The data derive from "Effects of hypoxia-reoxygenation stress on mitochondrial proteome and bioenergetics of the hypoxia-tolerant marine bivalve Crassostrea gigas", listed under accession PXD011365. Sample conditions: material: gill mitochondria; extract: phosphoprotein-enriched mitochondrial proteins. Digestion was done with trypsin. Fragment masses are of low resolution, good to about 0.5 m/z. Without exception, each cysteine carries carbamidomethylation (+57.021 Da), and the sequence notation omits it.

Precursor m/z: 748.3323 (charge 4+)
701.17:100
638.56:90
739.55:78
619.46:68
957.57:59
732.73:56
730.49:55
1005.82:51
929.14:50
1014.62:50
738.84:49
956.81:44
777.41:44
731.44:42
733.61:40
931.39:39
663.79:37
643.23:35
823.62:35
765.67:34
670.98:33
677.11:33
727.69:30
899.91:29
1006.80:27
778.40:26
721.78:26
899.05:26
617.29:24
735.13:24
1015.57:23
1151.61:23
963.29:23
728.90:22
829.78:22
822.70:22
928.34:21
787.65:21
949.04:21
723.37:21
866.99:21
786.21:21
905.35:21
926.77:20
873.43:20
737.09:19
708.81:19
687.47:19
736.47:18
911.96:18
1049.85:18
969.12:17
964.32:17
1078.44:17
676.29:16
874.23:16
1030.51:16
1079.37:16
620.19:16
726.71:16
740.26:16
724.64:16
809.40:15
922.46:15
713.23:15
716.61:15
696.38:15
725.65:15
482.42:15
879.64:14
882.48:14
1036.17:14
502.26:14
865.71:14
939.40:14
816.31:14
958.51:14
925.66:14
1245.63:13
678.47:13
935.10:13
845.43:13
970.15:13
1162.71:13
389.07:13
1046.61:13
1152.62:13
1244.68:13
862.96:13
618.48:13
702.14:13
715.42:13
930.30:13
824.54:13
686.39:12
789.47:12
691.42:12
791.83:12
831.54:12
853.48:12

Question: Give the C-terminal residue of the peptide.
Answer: Lysine, i.e. K.

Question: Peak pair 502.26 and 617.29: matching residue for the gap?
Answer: The gap is 115.03, which matches aspartate (D), residue mass 115.03.

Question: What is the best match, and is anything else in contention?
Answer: CVELDCWDGPNDEPIIYHGHTFTSK
Posterior probability: 99%

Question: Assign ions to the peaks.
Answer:
y7	777.41
y12^2	701.17
y13^2	765.67
y16^3	619.46
y17^2	956.81
y17^3	638.56
y18^2	1014.62
y19^3	738.84
b3	389.07
b4	502.26
b5	617.29
b7	963.29
b8	1078.44
y4 or b7^2	482.42
b5 M+1	618.48
y7 M+1	778.40
b7 M+1	964.32

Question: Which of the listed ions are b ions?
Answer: b3, b4, b5, b7 and b8.

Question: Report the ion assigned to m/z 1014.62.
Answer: The identity of the m/z 1014.62 peak is y18^2: the last 18 residues (DGPNDEPIIYHGHTFTSK), charge 2+.

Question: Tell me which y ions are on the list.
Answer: y7, y12, y13, y16, y17, y18 and y19.

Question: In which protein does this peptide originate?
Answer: Phosphoinositide phospholipase C (CGI_10013004, K1PZR1), residues 432 to 456.